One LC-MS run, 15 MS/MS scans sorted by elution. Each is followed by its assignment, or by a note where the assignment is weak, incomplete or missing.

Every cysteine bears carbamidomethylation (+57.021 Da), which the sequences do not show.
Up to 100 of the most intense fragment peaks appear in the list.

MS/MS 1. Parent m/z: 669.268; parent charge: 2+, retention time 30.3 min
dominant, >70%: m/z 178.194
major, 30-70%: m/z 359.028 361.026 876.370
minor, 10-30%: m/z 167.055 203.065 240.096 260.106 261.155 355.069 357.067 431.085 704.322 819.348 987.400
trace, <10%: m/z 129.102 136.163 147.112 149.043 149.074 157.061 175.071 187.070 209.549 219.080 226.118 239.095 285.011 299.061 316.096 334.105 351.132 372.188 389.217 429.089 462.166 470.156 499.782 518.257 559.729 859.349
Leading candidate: SDMQGDGEEQNK
ID confidence: 99%
Modifications: none | Elemental formula: C50H80N16O25S | Calculated mass: 1336.5201 Da | Explained intensity: 40% | Species: Homo sapiens
Fragment ions: {"y1-H2O": 129.102, "y1": 147.112, "a2": 175.071, "b2": 203.065, "y2": 261.155, "b3-H2O": 316.096, "b3": 334.105, "y3-NH3": 372.188, "y3": 389.217, "b4": 462.166, "y4": 518.257, "y10-NH3++": 559.729, "y6": 704.322, "y7": 819.348, "y8-NH3": 859.349, "y8": 876.370, "y9-NH3": 987.400}

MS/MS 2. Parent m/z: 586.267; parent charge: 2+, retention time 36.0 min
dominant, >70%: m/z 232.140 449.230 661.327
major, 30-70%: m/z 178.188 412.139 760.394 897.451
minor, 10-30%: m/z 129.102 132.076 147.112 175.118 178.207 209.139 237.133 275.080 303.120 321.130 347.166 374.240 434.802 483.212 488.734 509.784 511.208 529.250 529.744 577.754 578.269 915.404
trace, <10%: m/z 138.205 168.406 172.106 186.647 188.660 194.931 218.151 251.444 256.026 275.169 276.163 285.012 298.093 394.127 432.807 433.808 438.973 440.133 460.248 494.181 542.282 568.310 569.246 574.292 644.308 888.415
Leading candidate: NCHVSNLN[Deamidated]GR
ID confidence: 99%
Modifications: deamidation on N8 | Elemental formula: C45H74N18O17S | Calculated mass: 1170.5200 Da | Explained intensity: 60% | Species: Homo sapiens
Fragment ions: {"y1": 175.118, "internal HV-CO": 209.139, "y2": 232.140, "internal HV": 237.133, "b2": 275.080, "y3": 347.166, "b3-H2O": 394.127, "b3": 412.139, "y8++": 449.230, "y4": 460.248, "a4": 483.212, "b4-NH3": 494.181, "b4": 511.208, "y9++": 529.250, "y5": 574.292, "precursor-NH3++": 577.754, "y6": 661.327, "y7": 760.394, "y8": 897.451}

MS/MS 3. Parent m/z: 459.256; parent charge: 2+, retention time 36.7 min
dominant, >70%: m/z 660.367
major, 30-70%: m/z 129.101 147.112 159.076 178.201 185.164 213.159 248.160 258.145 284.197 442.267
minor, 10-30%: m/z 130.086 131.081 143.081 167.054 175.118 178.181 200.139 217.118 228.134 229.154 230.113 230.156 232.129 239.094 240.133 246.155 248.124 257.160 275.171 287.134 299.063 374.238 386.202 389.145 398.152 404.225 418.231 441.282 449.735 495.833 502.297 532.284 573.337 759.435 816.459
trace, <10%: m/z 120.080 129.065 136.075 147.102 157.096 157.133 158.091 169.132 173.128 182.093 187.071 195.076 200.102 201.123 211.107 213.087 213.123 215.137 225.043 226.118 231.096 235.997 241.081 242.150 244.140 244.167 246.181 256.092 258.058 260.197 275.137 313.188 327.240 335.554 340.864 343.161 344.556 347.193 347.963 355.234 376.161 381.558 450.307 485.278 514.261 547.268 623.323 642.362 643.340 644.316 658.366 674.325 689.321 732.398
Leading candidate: TGVSAQVQK
ID confidence: 99%
Modifications: none | Elemental formula: C38H68N12O14 | Calculated mass: 916.4978 Da | Explained intensity: 34% | Species: Homo sapiens
Fragment ions: {"y1-H2O": 129.101, "y1-NH3": 130.086, "a2": 131.081, "y1": 147.112, "b2": 159.076, "b3-H2O": 240.133, "y2-H2O": 257.160, "b3": 258.145, "y2": 275.171, "internal SAQ": 287.134, "y3": 374.238, "internal VSAQ": 386.202, "y4-NH3": 485.278, "y4": 502.297, "y5": 573.337, "y6-H2O": 642.362, "b7": 643.340, "y6": 660.367, "y7": 759.435, "y8": 816.459}

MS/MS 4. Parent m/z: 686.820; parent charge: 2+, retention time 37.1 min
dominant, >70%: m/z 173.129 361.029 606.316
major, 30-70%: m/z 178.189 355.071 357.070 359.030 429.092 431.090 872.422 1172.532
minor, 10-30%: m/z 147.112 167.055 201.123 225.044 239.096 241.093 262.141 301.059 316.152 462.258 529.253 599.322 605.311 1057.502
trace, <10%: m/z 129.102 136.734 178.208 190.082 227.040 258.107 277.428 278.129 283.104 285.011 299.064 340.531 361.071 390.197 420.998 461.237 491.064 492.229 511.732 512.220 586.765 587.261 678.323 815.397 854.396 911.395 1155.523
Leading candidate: SLDGQGSEHTVDK
ID confidence: 99%
Modifications: none | Elemental formula: C55H89N17O24 | Calculated mass: 1371.6266 Da | Explained intensity: 33% | Species: Homo sapiens
Fragment ions: {"y1-H2O": 129.102, "y1": 147.112, "a2": 173.129, "b2": 201.123, "y2": 262.141, "b3": 316.152, "y4": 462.258, "y9-NH3++": 492.229, "y10++": 529.253, "y11++": 586.765, "y11++ 13C": 587.261, "y5": 599.322, "precursor-NH3++": 678.323, "y7": 815.397, "y8-H2O": 854.396, "y8": 872.422, "b9": 911.395, "y10": 1057.502, "y11": 1172.532}

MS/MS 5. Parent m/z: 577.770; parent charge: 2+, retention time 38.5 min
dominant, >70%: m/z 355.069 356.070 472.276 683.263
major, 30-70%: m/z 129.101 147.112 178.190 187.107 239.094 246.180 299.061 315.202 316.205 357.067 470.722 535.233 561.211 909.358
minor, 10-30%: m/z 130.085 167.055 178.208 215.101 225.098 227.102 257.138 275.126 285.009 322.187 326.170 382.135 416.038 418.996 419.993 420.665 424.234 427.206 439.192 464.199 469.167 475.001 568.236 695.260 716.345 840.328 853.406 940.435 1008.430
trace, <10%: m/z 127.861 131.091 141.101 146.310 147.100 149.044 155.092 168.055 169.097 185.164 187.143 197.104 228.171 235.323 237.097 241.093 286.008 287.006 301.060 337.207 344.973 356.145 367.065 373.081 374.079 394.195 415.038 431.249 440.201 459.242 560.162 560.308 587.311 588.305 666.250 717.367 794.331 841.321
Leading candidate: DVSHEDPEVK
ID confidence: 99%
Modifications: none | Elemental formula: C48H75N13O20 | Calculated mass: 1153.5251 Da | Explained intensity: 41%
Fragment ions: {"y1-H2O": 129.101, "y1-NH3": 130.085, "y1": 147.112, "a2": 187.107, "b2": 215.101, "y2-H2O": 228.171, "y2": 246.180, "internal PEV": 326.170, "internal HED": 382.135, "y7++": 427.206, "b4": 439.192, "internal SHED": 469.167, "y8++": 470.722, "y4": 472.276, "b5": 568.236, "b6": 683.263, "y6": 716.345, "y7": 853.406, "b8": 909.358, "y8": 940.435, "b9": 1008.430}

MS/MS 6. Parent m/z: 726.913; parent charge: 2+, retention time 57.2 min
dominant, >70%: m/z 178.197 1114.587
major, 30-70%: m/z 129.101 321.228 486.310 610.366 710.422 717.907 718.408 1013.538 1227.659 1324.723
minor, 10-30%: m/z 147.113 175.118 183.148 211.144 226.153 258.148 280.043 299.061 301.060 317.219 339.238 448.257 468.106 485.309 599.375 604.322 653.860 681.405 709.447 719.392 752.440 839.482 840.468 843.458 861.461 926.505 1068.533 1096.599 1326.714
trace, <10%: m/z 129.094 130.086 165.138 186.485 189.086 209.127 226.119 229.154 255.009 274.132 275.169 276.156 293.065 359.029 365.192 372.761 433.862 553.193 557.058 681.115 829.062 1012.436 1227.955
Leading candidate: KPLTSSSAAPQRPI
ID confidence: 99%
Modifications: none | Elemental formula: C63H109N19O20 | Calculated mass: 1451.8096 Da | Explained intensity: 46% | Species: Homo sapiens
Fragment ions: {"internal TS": 189.086, "b2-NH3": 209.127, "y2-H2O": 211.144, "internal PQ": 226.119, "b2": 226.153, "y2": 229.154, "b3-H2O": 321.228, "b3": 339.238, "b12-NH3++": 604.322, "y5": 610.366, "y13-H2O++": 653.860, "y6": 681.405, "precursor-H2O++": 717.907, "precursor-NH3++": 718.408, "y7": 752.440, "y8": 839.482, "b9": 843.458, "y9": 926.505, "y10": 1013.538, "y11": 1114.587, "y12": 1227.659, "y13": 1324.723}

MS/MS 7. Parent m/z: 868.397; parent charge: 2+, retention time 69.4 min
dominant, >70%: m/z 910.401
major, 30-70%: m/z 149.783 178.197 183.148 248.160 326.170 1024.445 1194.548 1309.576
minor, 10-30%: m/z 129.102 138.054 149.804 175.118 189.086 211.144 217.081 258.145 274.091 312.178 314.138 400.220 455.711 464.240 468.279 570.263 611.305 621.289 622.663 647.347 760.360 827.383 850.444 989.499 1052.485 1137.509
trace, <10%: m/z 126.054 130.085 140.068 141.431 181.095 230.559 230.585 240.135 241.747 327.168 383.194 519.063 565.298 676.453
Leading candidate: SEPIDGLNPNEEEHR
ID confidence: 99%
Modifications: none | Elemental formula: C71H110N22O29 | Calculated mass: 1734.7809 Da | Explained intensity: 41% | Species: Homo sapiens
Fragment ions: {"y1": 175.118, "a2": 189.086, "b2": 217.081, "y2": 312.178, "b3": 314.138, "internal PID": 326.170, "internal PIDG": 383.194, "y4": 570.263, "y13++": 760.360, "y7": 910.401, "y8": 1024.445, "y10": 1194.548, "y11": 1309.576}

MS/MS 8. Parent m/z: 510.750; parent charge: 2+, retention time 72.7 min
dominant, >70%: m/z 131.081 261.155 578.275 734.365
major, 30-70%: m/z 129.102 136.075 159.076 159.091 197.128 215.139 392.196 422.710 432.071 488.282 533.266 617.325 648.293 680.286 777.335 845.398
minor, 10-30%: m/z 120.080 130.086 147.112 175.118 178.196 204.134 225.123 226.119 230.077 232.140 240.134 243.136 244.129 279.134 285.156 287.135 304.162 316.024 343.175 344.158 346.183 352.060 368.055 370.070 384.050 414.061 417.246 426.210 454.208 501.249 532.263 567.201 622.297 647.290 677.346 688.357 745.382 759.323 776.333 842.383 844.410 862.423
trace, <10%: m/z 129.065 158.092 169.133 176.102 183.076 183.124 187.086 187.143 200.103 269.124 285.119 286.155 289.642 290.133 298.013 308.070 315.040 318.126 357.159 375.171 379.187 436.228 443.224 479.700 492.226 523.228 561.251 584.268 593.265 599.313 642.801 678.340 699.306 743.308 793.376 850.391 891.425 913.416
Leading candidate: SAQGVWMNK
ID confidence: 99%
Modifications: none | Elemental formula: C44H69N13O13S | Calculated mass: 1019.4859 Da | Explained intensity: 37% | Species: Homo sapiens
Fragment ions: {"y1-H2O": 129.102, "y1-NH3": 130.086, "a2": 131.081, "y1": 147.112, "b2": 159.076, "immonium W": 159.091, "y2-NH3": 244.129, "y2": 261.155, "b3-H2O": 269.124, "internal QGV": 285.156, "b3": 287.135, "y4++": 289.642, "internal GVW": 343.175, "b4": 344.158, "y3-NH3": 375.171, "y3": 392.196, "b5": 443.224, "y4-NH3": 561.251, "y4": 578.275, "y5": 677.346, "y6": 734.365, "y7-NH3": 845.398, "y7": 862.423}

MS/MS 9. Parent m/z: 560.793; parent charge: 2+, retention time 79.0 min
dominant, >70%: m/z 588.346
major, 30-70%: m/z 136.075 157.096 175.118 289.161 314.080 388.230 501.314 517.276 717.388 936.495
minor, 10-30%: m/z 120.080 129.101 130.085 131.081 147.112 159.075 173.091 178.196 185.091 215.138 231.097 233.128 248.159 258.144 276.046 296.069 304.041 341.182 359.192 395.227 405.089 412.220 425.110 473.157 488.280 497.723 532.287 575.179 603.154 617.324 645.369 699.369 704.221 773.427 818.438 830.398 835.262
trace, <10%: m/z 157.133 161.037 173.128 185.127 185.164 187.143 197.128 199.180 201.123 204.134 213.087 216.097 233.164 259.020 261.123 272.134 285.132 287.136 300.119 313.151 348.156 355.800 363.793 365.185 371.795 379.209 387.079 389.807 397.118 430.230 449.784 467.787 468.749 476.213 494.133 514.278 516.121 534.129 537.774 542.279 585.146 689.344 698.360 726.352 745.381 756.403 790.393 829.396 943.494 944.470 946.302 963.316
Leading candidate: SPYQIHFTK
ID confidence: 99%
Modifications: none | Elemental formula: C53H77N13O14 | Calculated mass: 1119.5713 Da | Explained intensity: 28%
Fragment ions: {"immonium F": 120.080, "y1-H2O": 129.101, "y1-NH3": 130.085, "immonium Y": 136.075, "y1": 147.112, "a2": 157.096, "b2": 185.091, "y2": 248.159, "b3": 348.156, "internal QIH": 379.209, "y3": 395.227, "y7++": 468.749, "b4": 476.213, "y4-H2O": 514.278, "y8++": 517.276, "y4": 532.287, "y5": 645.369, "a6": 698.360, "b6": 726.352, "y6-NH3": 756.403, "y6": 773.427, "y7": 936.495}

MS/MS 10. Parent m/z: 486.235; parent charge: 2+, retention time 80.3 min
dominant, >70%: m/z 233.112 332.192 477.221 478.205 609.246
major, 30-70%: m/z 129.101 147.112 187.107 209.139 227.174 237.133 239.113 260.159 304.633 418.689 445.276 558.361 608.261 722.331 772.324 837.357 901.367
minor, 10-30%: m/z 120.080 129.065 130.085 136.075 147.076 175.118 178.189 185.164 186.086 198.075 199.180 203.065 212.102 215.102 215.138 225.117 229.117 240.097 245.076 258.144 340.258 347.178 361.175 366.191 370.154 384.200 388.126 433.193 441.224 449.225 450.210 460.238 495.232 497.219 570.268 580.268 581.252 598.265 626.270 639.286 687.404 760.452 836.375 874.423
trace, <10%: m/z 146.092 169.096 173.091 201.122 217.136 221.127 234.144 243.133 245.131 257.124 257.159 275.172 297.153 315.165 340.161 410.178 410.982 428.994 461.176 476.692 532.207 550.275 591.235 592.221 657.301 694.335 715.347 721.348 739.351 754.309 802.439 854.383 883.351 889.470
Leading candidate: QQTHMLDV
ID confidence: 95%
Modifications: none | Elemental formula: C40H66N12O14S | Calculated mass: 970.4542 Da | Explained intensity: 38% | Species: Homo sapiens
Fragment ions: {"y2-H2O": 215.102, "y2": 233.112, "b2-H2O": 239.113, "b2-NH3": 240.097, "b2": 257.124, "b5-H2O++": 304.633, "b3-H2O": 340.161, "b6-H2O++": 361.175, "internal THM": 370.154, "b7-H2O++": 418.689, "precursor-H2O++": 477.221, "b4-NH3": 478.205, "b4": 495.232, "internal HMLD": 497.219, "b5-H2O": 608.261, "b5-NH3": 609.246, "b5": 626.270, "y6": 715.347, "b6-H2O": 721.348, "b6-NH3": 722.331, "b6": 739.351, "b7-H2O": 836.375, "b7-NH3": 837.357, "b7": 854.383}

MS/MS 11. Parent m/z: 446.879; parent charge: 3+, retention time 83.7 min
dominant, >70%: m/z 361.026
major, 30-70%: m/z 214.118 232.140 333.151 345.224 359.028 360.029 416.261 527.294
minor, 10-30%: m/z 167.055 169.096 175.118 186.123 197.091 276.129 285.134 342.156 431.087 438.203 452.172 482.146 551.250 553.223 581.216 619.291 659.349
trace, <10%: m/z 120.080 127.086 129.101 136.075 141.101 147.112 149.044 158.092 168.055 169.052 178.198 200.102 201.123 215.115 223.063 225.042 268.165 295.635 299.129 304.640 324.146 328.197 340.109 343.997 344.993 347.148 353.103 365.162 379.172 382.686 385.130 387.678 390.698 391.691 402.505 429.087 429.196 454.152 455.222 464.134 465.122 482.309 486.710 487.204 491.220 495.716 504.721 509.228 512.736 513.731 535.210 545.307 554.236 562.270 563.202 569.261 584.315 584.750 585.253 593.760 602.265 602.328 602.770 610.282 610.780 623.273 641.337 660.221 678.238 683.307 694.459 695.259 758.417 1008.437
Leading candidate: VNVDEVGGEALGR + an aluminium ion in place of three protons (+23.958 Da) (site open)
ID confidence: 90%
Species: Homo sapiens
Fragment ions: {"y1-NH3": 158.092, "y1": 175.118, "a2": 186.123, "b2-NH3": 197.091, "b2": 214.118, "y2-NH3": 215.115, "y2": 232.140, "y5-H2O++": 276.129, "y5++": 285.134, "y6-H2O++": 304.640, "y3-NH3": 328.197, "y7-H2O++": 333.151, "y7++": 342.156, "y3": 345.224, "y8-H2O++": 382.686, "y8++": 391.691, "y4": 416.261, "y10-H2O++": 504.721, "y10++": 513.731, "y5-H2O": 551.250, "y5": 569.261, "y7": 683.307, "y10-H2O": 1008.437}

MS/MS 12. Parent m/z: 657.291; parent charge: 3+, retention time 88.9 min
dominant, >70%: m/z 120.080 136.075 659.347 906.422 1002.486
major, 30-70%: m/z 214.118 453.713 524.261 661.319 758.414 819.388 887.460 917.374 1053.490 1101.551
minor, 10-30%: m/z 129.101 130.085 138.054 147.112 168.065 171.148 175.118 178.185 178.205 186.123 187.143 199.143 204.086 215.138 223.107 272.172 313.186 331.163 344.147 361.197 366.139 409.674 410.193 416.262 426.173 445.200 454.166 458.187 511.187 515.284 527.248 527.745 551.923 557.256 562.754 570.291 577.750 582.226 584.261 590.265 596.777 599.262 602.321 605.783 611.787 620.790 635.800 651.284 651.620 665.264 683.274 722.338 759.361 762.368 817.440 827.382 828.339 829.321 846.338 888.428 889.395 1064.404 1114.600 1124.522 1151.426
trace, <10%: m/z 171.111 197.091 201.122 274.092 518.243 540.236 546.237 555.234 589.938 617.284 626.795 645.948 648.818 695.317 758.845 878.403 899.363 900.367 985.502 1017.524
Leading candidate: SDNHGATYAFSGTHYWR
ID confidence: 99%
Modifications: none | Elemental formula: C88H116N26O27 | Calculated mass: 1968.8503 Da | Explained intensity: 46% | Species: Homo sapiens
Fragment ions: {"immonium F": 120.080, "immonium Y": 136.075, "y1": 175.118, "y4++": 331.163, "y2": 361.197, "y6++": 410.193, "a4": 426.173, "y7-NH3++": 445.200, "y7++": 453.713, "b4": 454.166, "b5": 511.187, "y8-H2O++": 518.243, "y3": 524.261, "y8++": 527.248, "y8++ 13C": 527.745, "y14+++": 551.923, "b6": 582.226, "y15+++": 589.938, "precursor-H2O+++": 651.284, "precursor-NH3+++": 651.620, "y4": 661.319, "b7-H2O": 665.264, "b7": 683.274, "y13++": 758.845, "y5": 762.368, "y6": 819.388, "y14++": 827.382, "b8": 846.338, "y7-NH3": 889.395, "b9-H2O": 899.363, "b9-H2O 13C": 900.367, "y7": 906.422, "b9": 917.374, "y8": 1053.490, "y9": 1124.522}

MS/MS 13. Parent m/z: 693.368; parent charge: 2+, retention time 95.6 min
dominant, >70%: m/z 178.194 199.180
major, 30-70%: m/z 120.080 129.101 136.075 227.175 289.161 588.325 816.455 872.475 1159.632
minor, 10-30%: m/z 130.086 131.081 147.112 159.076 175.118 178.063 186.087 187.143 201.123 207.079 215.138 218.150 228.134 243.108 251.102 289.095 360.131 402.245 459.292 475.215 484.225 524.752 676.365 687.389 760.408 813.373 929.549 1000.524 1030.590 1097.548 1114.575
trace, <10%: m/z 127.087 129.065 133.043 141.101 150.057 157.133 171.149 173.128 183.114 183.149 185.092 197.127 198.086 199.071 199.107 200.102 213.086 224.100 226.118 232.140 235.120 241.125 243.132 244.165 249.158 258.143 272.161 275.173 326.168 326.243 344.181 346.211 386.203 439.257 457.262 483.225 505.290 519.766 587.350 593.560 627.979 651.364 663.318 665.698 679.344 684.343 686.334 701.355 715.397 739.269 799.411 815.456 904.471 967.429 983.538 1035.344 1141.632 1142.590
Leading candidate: SALNQGQVWIGGR
ID confidence: 99%
Modifications: none | Elemental formula: C60H96N20O18 | Calculated mass: 1384.7211 Da | Explained intensity: 24% | Species: Homo sapiens
Fragment ions: {"a2": 131.081, "b2": 159.076, "y1": 175.118, "internal IGG": 228.134, "y2": 232.140, "a3": 244.165, "b3": 272.161, "y3": 289.161, "b4": 386.203, "y4": 402.245, "y5": 588.325, "y6": 687.389, "y7": 815.456, "y8": 872.475, "y9": 1000.524, "y10-NH3": 1097.548, "y10": 1114.575}

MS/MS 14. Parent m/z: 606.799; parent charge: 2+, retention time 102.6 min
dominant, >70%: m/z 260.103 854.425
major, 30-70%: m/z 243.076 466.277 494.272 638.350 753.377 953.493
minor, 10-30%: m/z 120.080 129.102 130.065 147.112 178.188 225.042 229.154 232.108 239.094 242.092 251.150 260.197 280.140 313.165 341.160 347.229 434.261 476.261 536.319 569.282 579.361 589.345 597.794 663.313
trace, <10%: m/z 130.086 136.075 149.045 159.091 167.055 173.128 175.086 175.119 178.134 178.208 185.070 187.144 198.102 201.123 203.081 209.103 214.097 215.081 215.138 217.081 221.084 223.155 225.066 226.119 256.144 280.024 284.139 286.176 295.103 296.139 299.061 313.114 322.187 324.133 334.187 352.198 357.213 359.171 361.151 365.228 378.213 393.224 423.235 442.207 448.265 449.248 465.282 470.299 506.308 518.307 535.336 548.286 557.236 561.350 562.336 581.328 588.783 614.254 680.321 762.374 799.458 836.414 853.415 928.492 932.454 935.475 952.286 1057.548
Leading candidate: GW[Oxidation]VTDGFSSLK
ID confidence: 75%
Fragment ions: {"immonium F": 120.080, "y1-H2O": 129.102, "y1-NH3": 130.086, "y1": 147.112, "immonium W": 159.091, "internal VT-CO": 173.128, "internal VT": 201.123, "internal TD": 217.081, "a2": 232.108, "b2-H2O": 242.092, "b2": 260.103, "y2": 260.197, "b3-H2O": 341.160, "y3": 347.229, "b3": 359.171, "y4": 434.261, "b4-H2O": 442.207, "b5-H2O": 557.236, "y10-H2O++": 569.282, "y5": 581.328, "precursor-H2O++": 597.794, "b6-H2O": 614.254, "y6": 638.350, "y7": 753.377, "y8-H2O": 836.414, "y8": 854.425, "y9-H2O": 935.475, "y9": 953.493}

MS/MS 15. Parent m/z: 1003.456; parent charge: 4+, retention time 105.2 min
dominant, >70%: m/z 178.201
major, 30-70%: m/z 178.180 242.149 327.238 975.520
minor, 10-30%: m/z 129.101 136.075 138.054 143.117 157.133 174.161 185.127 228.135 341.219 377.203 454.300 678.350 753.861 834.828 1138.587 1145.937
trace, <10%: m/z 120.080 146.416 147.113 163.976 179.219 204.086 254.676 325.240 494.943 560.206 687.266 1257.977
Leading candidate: LAGIVQPNDGQCHVGSDNHYSASTTM[Oxidation]DYPSLGLMTEK as its M+1 isotope
ID confidence: 45%
Also possible: LAGIVQP[Oxidation]NDGQCHVGSDNHYSASTTMDYPSLGLMTEK as its M+1 isotope, 5%
The doubt is over which residue is modified.
Fragment ions under the best match: {"y1-H2O": 129.101, "immonium Y": 136.075, "y1": 147.113, "a2": 157.133, "b2": 185.127, "b3": 242.149, "internal IVQ": 341.219, "y3": 377.203, "b5": 454.300, "y6": 678.350, "y9": 975.520, "y10": 1138.587}

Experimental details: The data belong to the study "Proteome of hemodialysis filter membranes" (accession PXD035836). Sample organism: Homo sapiens. Conditions of this sample: material: hemodialysis membrane eluate; clinical group: end stage renal disease; treatment: hemodialysis; extract: chaotropic buffer elution; method: Orbitrap Fusion Lumos. The proteins had been digested by trypsin. The experiment used HCD for fragmentation.